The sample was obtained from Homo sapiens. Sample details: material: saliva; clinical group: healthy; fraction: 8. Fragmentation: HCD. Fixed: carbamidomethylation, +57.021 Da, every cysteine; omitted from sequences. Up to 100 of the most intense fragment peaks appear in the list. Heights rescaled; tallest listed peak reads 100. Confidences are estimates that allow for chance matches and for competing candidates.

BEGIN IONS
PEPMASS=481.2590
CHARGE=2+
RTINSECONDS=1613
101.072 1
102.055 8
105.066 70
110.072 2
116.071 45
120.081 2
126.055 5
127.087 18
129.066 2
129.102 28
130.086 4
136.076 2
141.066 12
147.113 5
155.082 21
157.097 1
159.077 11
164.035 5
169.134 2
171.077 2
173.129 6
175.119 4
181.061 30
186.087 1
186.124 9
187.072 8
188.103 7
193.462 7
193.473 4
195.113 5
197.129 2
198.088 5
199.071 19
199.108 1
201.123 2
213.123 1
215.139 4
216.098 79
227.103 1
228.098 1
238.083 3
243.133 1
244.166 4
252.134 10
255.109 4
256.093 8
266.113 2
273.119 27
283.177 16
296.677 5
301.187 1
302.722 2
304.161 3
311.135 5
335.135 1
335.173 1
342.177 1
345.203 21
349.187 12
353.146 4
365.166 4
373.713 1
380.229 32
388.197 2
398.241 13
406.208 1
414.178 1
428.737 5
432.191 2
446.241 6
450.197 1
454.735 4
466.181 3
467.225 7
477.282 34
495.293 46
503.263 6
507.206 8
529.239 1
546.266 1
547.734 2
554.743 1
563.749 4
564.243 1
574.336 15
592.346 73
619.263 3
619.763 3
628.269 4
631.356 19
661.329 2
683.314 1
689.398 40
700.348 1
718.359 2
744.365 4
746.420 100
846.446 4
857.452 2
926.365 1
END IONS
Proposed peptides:
1) SQGPPPPGKP 99%
Mods: none
Elemental formula: C43H68N12O13
Monoisotopic mass: 960.5029 Da
Precursor error: +0.6 ppm
Matched intensity: 68%
Order taken from the database: S1-Q2
Fragment assignments:
y1	116.071
y2	244.166
y3	301.187
y4	398.241
y5	495.293
y6	592.346
y6 2+	296.677
y7	689.398
y7 2+	345.203
y8	746.420
y8 2+	373.713
b2	216.098
b3	273.119
b5	467.225
b7	661.329
b8	718.359
b9	846.446
y3-H2O	283.177
y4-H2O	380.229
y9-NH3	857.452
b2-H2O	198.088
b2-NH3	199.071
b3-H2O	255.109
b3-NH3	256.093
b4-NH3	353.146
b5-NH3	450.197
b6-H2O	546.266
b8-H2O	700.348
a2	188.103
internal-GP-CO	127.087
internal-GP	155.082
internal-QG	186.087
internal-GK	186.124
internal-PP	195.113
internal-GPP	252.134
internal-GPPP	349.187
internal-PPPPG	446.241
internal-PPPGK	477.282
internal-PPPPGK	574.336
imm(Q)	101.072